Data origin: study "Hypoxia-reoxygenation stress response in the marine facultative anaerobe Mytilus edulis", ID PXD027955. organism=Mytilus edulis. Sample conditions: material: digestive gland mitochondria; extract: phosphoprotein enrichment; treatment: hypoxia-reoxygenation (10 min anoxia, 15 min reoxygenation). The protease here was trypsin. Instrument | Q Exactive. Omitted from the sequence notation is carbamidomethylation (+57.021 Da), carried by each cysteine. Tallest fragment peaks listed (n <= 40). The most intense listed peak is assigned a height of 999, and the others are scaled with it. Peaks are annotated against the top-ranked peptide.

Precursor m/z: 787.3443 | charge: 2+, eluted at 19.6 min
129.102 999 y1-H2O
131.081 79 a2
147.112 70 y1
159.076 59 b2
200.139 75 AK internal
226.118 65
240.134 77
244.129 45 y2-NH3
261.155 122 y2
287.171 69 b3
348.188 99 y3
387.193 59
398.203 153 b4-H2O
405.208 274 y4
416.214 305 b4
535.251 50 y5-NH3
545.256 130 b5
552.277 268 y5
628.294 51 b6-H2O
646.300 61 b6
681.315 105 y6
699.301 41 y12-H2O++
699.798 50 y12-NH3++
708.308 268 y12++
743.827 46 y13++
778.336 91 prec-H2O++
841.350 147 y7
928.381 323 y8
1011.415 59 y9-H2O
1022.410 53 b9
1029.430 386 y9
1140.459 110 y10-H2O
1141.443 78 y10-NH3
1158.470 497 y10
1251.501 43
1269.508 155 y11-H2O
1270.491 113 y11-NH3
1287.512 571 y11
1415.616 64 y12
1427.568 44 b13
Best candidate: SAKEETSCEFGSNK, probability 0.99
Mods: only the fixed ones
Molecular formula: C63H100N18O27S
Calculated monoisotopic mass: 1572.6726 Da
Precursor error: +0.9 ppm
Matched intensity: 96%
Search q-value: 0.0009
Precursor neutral mass: 1572.674 Da
Termini: one end was not made by the enzyme